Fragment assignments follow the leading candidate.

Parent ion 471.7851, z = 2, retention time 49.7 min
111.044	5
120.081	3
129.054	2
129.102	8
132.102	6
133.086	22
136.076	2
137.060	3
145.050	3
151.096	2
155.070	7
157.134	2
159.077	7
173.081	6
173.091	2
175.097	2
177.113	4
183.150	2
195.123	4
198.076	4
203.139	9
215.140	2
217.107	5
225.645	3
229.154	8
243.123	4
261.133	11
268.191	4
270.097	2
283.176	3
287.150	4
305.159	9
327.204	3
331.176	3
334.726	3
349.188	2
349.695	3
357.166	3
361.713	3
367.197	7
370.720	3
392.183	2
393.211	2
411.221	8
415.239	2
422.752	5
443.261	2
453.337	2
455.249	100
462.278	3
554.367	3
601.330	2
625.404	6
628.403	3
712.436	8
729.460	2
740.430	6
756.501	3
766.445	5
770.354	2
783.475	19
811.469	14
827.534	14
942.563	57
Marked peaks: 132.102 is y1 +L, 203.139 is y2 +A, 628.403 is y6, 756.501 is y7 +K, 827.534 is y8 +A, 443.261 is b4, 740.430 is b7 +SPL, 370.720 is b7++, 811.469 is b8 +A, 361.713 is b7-H2O++, 159.077 is a2, 712.436 is a7, 783.475 is a8, 942.563 is prec
Top candidate: DAKKSPLAL
Assignment confidence: firm
Chemical formula: C42H75N11O13 | Monoisotopic mass: 941.5546 Da | Order taken from the database: S5-L7

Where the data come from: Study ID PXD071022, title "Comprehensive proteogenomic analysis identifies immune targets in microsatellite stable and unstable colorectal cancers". Derived from Homo sapiens. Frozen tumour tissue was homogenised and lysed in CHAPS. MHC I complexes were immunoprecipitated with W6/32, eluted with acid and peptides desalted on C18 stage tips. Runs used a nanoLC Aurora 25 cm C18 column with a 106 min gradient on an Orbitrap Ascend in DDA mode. Experimental condition: material: primary tumor tissue (colon); clinical group: colorectal signet ring cell carcinoma; extract: HLA class I peptides (W6/32 immunoprecipitation). Data were acquired on peptides that had not been treated with a protease. Instrument: Orbitrap Ascend.